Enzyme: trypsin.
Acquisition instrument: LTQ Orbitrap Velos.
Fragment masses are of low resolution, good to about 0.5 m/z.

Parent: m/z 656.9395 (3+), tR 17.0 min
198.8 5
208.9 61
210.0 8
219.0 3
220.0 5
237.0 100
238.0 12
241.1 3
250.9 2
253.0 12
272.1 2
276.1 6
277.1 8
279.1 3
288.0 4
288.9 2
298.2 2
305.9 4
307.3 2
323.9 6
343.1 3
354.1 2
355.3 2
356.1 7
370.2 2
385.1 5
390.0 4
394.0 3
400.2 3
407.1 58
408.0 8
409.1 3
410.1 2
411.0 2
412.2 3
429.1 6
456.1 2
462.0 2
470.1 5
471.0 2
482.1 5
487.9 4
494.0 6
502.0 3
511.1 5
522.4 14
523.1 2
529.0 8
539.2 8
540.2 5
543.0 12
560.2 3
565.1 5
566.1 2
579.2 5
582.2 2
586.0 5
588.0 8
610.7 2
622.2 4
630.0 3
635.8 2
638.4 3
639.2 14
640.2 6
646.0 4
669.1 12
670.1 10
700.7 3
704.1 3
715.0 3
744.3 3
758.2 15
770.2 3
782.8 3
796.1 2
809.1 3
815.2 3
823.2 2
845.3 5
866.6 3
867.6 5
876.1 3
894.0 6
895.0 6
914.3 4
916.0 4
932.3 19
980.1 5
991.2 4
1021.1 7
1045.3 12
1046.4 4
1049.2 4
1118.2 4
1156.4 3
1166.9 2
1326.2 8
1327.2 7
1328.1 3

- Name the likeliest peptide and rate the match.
  HVSSEEMMREC(+57.02)ADMTR (99%)

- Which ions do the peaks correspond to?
  237.0 [b2] | 208.9 [a2] | 407.1 [y3] | 522.4 [y4] | 669.1 [b6] | 408.0 [y3 M+1] | 323.9 [b3] | 276.1 [y2] | 219.0 [b2-H2O] | 411.0 [b4]

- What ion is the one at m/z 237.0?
  Ion: b2. m/z: 237.0. Corresponds to the first 2 residues (HV), charge 1+.